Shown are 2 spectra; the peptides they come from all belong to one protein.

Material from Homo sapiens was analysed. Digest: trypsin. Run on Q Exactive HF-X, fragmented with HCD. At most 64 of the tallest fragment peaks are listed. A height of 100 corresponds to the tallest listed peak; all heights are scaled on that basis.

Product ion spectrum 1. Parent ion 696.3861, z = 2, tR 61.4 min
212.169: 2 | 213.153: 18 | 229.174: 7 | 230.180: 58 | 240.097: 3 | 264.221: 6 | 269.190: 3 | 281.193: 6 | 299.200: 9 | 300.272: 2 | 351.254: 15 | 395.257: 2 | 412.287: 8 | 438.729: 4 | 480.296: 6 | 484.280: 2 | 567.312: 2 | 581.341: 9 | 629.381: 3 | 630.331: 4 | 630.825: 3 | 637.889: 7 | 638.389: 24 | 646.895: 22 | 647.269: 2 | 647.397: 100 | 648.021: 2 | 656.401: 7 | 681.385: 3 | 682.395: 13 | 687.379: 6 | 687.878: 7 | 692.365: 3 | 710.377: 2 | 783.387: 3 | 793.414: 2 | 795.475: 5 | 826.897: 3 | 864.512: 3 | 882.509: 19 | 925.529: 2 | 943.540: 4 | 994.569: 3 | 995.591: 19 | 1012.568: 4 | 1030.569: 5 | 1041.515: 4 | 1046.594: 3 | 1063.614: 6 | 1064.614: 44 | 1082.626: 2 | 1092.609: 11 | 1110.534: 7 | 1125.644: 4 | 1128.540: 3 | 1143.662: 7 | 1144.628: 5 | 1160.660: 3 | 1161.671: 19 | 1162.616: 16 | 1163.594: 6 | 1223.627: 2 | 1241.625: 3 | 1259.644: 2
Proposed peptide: K[Label:2H(4)]PS[Phospho]ISITTESLK[Label:2H(4)]
Match probability: 99%
Peak assignments:
* 212.169 = b2-H2O+
* 213.153 = b2-NH3+
* 230.180 = b2+
* 264.221 = y2+
* 299.200 = b3-H3PO4+
* 351.254 = y3+
* 412.287 = b4-H3PO4+
* 480.296 = y4+
* 581.341 = y5+
* 630.331 = y11++
* 647.397 = parent-H3PO4++
* 682.395 = y6+
* 687.379 = parent-H2O++
* 687.878 = parent-NH3++
* 692.365 = b6-H2O+
* 710.377 = b6+
* 793.414 = b7-H2O+
* 795.475 = y7+
* 882.509 = y8+
* 943.540 = b9-H3PO4+
* 995.591 = y9+
* 1030.569 = b10-H3PO4+
* 1041.515 = b9+
* 1064.614 = y10-H3PO4+
* 1110.534 = b10-H2O+
* 1128.540 = b10+
* 1143.662 = b11-H3PO4+
* 1161.671 = y11-H3PO4+
* 1223.627 = b11-H2O+
* 1241.625 = b11+
* 1259.644 = y11+

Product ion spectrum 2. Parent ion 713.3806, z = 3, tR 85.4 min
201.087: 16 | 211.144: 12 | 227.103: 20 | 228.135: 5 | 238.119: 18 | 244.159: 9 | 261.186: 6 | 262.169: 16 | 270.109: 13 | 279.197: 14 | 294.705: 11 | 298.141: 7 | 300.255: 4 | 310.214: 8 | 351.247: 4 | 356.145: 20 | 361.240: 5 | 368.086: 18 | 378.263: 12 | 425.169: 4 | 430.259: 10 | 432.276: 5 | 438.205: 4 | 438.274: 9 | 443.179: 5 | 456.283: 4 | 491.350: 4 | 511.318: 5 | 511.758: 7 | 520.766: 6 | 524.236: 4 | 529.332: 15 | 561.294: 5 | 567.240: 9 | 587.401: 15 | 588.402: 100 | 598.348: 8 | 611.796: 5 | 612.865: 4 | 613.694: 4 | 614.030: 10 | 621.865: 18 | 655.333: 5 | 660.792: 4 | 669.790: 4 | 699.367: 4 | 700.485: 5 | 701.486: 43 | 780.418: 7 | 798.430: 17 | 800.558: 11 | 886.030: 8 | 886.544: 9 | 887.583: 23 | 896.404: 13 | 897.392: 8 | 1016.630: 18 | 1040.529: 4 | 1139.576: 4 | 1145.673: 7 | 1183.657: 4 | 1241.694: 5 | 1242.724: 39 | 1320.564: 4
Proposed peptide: AES[Phospho]PAEK[Label:2H(4)]VPEESVLPLVQK[Label:2H(4)]
Match probability: 99%
Peak assignments:
* 201.087 = b2+
* 211.144 = LP internal
* 227.103 = PE internal
* 228.135 = VQ internal
* 261.186 = y2-H2O+
* 262.169 = y2-NH3+
* 270.109 = b3-H3PO4+
* 279.197 = y2+
* 294.705 = y5++
* 298.141 = PAE internal
* 310.214 = VLP internal
* 351.247 = y6++
* 356.145 = PEE internal
* 361.240 = y3-NH3+
* 368.086 = b3+
* 378.263 = y3+
* 430.259 = PAEK[Label:2H(4)] internal
* 432.276 = AEK[Label:2H(4)]V internal
* 438.274 = PLVQ internal
* 443.179 = PEES internal
* 491.350 = y4+
* 529.332 = PAEK[Label:2H(4)]V internal
* 567.240 = b6-H3PO4+
* 588.402 = y5+
* 612.865 = y11-H2O++
* 621.865 = y11++
* 655.333 = PEESVL internal
* 660.792 = b12-H2O++
* 669.790 = b12++
* 699.367 = b7-H3PO4+
* 701.486 = y6+
* 798.430 = b8-H3PO4+
* 800.558 = y7+
* 886.030 = y16++
* 887.583 = y8+
* 896.404 = b8+
* 1016.630 = y9+
* 1145.673 = y10+
* 1242.724 = y11+
* 1320.564 = b12-H2O+

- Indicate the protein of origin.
  Apoptotic chromatin condensation inducer in the nucleus (ACIN1, Q9UKV3).

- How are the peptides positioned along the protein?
  AESPAEKVPEESVLPLVQK (488-506), KPSISITTESLK (861-872).

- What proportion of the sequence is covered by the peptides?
  Together they cover 31 out of 1341 residues (2%).